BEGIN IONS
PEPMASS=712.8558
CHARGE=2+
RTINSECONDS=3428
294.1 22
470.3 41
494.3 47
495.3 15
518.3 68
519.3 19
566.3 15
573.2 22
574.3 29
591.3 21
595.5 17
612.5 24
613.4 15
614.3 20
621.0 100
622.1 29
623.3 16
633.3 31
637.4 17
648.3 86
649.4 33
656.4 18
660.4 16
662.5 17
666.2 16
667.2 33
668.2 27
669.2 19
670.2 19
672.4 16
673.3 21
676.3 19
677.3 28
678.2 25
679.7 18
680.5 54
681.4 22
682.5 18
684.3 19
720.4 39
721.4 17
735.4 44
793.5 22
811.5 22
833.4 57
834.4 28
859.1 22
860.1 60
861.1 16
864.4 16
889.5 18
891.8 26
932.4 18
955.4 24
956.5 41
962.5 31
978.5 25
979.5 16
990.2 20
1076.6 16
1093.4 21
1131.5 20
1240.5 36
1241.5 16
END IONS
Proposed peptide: AIFDNELQAEFK
Estimated confidence: secure, 99%
Other possibilities: none in contention
Mods: none | Chemical formula: C65H97N15O21 | Calculated mass: 1423.6983 Da | Precursor error: -0.9 ppm | Bonds covered: 7 of 11 | From protein: Calmodulin (TCDM_02086, V5BMR3) | Measured neutral mass: 1423.697 Da | Residues whose order the peaks leave open: A1-I2, L7-Q8, A9-E10, F11-K12
Peaks accounted for: 294.1 = y2; 494.3 = y4; 495.3 = y4 isotope; 621.0 = y10++; 673.3 = b6-NH3; 735.4 = y6; 864.4 = y7; 978.5 = y8; 979.5 = y8 isotope; 1093.4 = y9; 1131.5 = b10; 1240.5 = y10; 1241.5 = y10 isotope

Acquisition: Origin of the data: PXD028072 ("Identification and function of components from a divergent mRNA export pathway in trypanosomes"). Material from Trypanosoma cruzi Dm28c was analysed. The protease here was trypsin. The measurements were made on LTQ Orbitrap XL ETD. MS2 resolution: low (0.5 m/z tolerance).